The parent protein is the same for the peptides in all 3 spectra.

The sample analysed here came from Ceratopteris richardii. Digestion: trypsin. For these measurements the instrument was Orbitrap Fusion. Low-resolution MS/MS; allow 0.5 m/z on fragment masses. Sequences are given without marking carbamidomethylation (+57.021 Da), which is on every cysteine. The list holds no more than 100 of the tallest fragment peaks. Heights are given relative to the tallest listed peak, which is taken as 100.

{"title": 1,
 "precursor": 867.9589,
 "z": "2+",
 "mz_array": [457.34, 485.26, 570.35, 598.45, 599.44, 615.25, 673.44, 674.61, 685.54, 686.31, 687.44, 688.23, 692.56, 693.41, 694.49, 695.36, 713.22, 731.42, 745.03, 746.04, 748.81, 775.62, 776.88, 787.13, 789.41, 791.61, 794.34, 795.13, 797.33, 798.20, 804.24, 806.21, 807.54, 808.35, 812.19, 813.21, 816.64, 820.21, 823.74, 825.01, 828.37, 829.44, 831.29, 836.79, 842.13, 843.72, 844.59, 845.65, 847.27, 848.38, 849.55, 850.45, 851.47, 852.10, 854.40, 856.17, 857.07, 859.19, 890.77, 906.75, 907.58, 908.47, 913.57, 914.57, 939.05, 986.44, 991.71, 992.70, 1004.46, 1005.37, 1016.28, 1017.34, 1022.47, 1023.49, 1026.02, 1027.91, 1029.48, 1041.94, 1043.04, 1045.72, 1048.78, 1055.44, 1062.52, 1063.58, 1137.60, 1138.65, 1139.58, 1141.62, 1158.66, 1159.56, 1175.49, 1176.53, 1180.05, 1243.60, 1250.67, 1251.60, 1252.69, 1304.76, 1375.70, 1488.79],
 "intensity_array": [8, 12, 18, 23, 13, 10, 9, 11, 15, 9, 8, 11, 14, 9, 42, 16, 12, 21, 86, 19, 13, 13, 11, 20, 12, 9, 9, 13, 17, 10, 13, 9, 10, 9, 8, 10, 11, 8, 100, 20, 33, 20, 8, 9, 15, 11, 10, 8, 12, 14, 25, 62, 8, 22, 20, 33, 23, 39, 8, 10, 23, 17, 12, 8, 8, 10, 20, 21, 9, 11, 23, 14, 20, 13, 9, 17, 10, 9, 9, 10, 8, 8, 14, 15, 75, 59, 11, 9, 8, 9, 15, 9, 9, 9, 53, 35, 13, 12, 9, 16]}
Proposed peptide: FVTHIDDYAIQALTK
How sure: 0.99
Other contenders: n/a
Peak identities: 673.44 y6, 907.58 y8, 1022.47 y9, 1137.60 y10, 1250.67 y11, 694.49 y12(2+), 1488.79 y13, 745.03 y13(2+), 485.26 b4, 598.45 b5, 828.37 b7, 1062.52 b9, 570.35 a5, 859.19 p-18(2+), 829.44 b7+i, 908.47 y8+i, 1023.49 y9+i, 1138.65 y10+i, 1251.60 y11+i

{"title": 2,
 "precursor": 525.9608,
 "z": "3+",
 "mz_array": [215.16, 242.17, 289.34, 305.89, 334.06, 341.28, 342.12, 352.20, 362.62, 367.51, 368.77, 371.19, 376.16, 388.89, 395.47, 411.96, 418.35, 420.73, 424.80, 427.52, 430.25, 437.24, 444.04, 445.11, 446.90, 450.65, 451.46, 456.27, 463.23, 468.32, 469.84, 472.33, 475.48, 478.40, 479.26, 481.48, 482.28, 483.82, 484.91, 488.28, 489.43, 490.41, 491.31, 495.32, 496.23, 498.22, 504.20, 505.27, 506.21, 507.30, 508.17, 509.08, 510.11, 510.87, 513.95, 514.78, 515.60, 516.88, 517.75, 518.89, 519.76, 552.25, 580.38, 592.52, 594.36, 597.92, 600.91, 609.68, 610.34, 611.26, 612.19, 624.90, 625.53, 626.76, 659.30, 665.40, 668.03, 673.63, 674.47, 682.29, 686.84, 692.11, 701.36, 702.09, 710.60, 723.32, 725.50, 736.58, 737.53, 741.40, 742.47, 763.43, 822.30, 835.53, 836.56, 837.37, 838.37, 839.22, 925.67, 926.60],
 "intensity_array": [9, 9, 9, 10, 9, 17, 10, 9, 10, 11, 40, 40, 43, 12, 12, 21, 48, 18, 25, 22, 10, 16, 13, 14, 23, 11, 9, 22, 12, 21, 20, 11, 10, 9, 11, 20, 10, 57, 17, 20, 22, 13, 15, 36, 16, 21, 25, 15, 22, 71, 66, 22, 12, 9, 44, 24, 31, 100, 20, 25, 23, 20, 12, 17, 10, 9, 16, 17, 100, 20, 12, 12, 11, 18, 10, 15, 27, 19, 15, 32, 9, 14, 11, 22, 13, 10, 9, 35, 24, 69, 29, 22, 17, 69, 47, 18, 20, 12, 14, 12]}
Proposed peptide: VLKPGGIAVMSFSNR
How sure: 0.99
Other contenders: n/a
Peak identities: 376.16 y3, 610.34 y5, 741.40 y6, 371.19 y6(2+), 420.73 y7(2+), 456.27 y8(2+), 682.29 y13(2+), 341.28 b3, 495.32 b5, 665.40 b7, 736.58 b8, 368.77 b8(2+), 835.53 b9, 418.35 b9(2+), 483.82 b10(2+), 600.91 b12(2+), 701.36 b14(2+), 506.21 y4-17, 723.32 y6-18, 496.23 b5+i, 611.26 y5+i, 742.47 y6+i, 836.56 b9+i

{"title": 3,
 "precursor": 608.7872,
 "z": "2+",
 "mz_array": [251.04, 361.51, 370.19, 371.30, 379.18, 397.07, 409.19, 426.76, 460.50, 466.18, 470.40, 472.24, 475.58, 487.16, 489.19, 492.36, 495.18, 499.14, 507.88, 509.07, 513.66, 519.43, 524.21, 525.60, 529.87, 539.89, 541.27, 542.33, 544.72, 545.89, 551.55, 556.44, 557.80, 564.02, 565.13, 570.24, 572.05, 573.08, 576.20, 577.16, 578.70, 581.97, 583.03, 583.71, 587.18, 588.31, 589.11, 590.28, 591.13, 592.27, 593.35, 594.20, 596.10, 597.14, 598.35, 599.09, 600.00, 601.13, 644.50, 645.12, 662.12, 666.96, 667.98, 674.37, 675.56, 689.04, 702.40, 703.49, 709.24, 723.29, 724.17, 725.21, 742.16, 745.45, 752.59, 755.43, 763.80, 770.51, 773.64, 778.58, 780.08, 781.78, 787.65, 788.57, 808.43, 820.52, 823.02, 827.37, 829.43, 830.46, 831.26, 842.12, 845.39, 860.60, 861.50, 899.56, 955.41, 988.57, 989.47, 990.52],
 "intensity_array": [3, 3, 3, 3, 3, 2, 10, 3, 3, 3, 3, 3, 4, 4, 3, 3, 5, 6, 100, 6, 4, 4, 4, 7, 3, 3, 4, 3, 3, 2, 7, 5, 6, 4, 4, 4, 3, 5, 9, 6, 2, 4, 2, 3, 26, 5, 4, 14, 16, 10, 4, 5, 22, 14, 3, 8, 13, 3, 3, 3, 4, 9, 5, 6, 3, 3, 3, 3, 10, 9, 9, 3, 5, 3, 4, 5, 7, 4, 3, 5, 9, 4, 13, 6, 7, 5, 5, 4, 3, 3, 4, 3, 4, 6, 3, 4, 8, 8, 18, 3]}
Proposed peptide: SDPM[+15.9949]YVVFSR
How sure: 0.85
Other contenders: n/a
Peak identities: 409.19 y3, 507.88 y8(2+), 709.24 b6, 808.43 b7, 955.41 b8, 590.28 y5-17, 600.00 p-18(2+)

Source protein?
Methyltransferase type 11 domain-containing protein (KP509_26G068200, A0A8T2RNP2).

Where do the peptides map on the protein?
FVTHIDDYAIQALTK (111-125), VLKPGGIAVMSFSNR (223-237), SDPMYVVFSR (284-293).

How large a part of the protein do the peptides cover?
40 of 300 residues (13%).